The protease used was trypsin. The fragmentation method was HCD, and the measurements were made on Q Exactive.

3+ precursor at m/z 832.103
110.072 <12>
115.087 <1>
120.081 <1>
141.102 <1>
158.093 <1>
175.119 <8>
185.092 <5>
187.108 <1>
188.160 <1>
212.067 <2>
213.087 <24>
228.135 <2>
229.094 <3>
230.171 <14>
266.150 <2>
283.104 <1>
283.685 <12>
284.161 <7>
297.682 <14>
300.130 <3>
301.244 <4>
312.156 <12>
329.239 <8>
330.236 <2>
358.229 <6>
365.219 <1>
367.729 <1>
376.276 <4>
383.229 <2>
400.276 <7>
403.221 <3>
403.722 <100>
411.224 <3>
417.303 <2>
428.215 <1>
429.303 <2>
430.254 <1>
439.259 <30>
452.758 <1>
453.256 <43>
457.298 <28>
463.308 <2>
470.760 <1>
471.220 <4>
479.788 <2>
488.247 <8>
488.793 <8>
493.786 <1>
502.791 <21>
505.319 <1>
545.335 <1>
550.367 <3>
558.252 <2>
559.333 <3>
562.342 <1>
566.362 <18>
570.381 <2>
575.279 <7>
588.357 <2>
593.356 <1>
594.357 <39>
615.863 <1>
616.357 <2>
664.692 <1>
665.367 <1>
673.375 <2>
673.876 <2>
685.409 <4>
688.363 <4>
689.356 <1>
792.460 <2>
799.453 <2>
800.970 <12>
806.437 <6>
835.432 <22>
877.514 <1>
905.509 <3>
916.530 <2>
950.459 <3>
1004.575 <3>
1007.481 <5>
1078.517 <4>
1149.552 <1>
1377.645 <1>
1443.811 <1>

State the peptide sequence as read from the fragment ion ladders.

Precursor m/z 832.103 at 3+ works out to 2493.287 Da neutral mass.

y-ion series, C-terminus onward, starting at 19.018 (water plus a proton):
y1 175.119: +156.101 = R
y ion 488.247: +313.128 = a gap (residues unknown)
y ion 575.279: +87.032 = S
y ion 688.363: +113.084 = L/I
y ion 835.432: +147.069 = F
y ion 950.459: +115.027 = a mass that would fit D
y ion 1007.481: +57.022 = G
y ion 1078.517: +71.036 = A
y ion 1149.552: +71.035 = A
y ion 1377.645: +228.093 = perhaps D + L/I, or E + V, or M + P, or N + N (order unknown)
The whole peptide (MH+) lies 1116.65 above the last y ion, matching a gap (residues unknown)

b ladder, read from the N-terminal end, beginning with a proton (1.007):
b1 329.239: +328.232 = V with the terminal +229.16
b2 400.276: +71.037 = A
b3 457.298: +57.022 = G
b4 594.357: +137.059 = H
b6 806.437: +212.080 = perhaps D + P (order unknown)
b7 905.509: +99.072 = V
b8 1004.575: +99.066 = V

The complement of y 1377.645 lies 113.08 from b 1004.575: L/I

So far the sequence reads [TMT6plex]-VAGH<gap 212.080>VVL<gap 228.093>AAG<gap 115.027>FLS<gap 313.128>R, with masses in place of the unread parts. Each L may be isoleucine.

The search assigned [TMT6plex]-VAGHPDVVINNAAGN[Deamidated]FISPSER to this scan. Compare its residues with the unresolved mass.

- PD: calculated 212.080, observed 212.080
- NN: calculated 228.086, observed 228.093
- N[Deamidated]: calculated 115.027, observed 115.027
- PSE: calculated 313.127, observed 313.128
Calculated mass 2493.281 Da; observed 2493.287 Da.

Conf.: 0.99
Fragment matches:
y1	175.119
y4	488.247
y5	575.279
y6	688.363
y7	835.432
y8	950.459
y9	1007.481
y10	1078.517
y11	1149.552
y13	1377.645
b1	329.239
b2	400.276
b3	457.298
b4	594.357
b4^2	297.682
b6	806.437
b6^2	403.722
b7	905.509
b7^2	453.256
b8	1004.575
b8^2	502.791
b9^2	559.333
b10^2	616.357
b11^2	673.375
y1-NH3	158.093
y4-NH3	471.220
y5-NH3	558.252
b8-H2O^2	493.786
a1	301.244
a3	429.303
a4	566.362
a7	877.514
SP internal	185.092
PD internal	213.087
IN internal	228.135
NN internal	229.094
NNA internal	300.130
PDV internal	312.156
PDVV internal	411.224
H immonium	110.072
F immonium	120.081
tag ion	230.171
b11^2 isotope	673.876